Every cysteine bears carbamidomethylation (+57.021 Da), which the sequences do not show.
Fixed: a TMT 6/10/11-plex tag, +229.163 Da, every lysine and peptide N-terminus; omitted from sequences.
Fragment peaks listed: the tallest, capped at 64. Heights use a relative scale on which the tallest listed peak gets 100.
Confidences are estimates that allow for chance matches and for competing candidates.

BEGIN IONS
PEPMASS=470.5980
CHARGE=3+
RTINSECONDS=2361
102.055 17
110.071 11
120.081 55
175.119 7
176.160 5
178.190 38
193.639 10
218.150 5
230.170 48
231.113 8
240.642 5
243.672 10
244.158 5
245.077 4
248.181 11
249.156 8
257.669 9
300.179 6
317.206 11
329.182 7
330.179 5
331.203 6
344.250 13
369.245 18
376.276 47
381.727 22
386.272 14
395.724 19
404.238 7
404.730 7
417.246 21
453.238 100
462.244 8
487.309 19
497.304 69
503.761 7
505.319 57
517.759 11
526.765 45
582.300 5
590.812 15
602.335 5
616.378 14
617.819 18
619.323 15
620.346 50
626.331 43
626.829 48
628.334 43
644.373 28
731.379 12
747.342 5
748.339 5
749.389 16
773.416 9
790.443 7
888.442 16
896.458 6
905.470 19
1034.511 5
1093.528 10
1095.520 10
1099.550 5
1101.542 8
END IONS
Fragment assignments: 376.28 (y1 +K), 505.32 (y2 +E), 620.35 (y3 +D), 749.39 (y4 +E), 896.46 (y5 +F), 386.27 (b1 +R), 193.64 (b1 2+), 257.67 (b2 2+ +Q), 331.20 (b3 2+ +F), 790.44 (b4 +E), 395.72 (b4 2+), 905.47 (b5 +D), 453.24 (b5 2+), 1034.51 (b6 +E), 517.76 (b6 2+), 487.31 (y2-H2O), 244.16 (y2-H2O 2+), 602.34 (y3-H2O), 731.38 (y4-H2O), 503.76 (y6-H2O 2+), 497.30 (b2-NH3), 249.16 (b2-NH3 2+), 644.37 (b3-NH3), 773.42 (b4-NH3), 888.44 (b5-NH3), 245.08 (internal-ED), 102.06 (imm E), 120.08 (imm F), 230.17 (intact tag)
Top candidate: RQFEDEK, probability 99%
Modified residues: only the fixed ones
Share of listed intensity explained: 57%
Bonds covered: 6 of 6
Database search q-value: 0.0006
Organism: Homo sapiens
Residues the ladder does not order: none

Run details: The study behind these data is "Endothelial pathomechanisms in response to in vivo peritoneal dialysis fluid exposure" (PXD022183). The sample under study is from Homo sapiens. The sample was digested using trypsin. The fragmentation method was HCD, and the measurements were made on Q Exactive.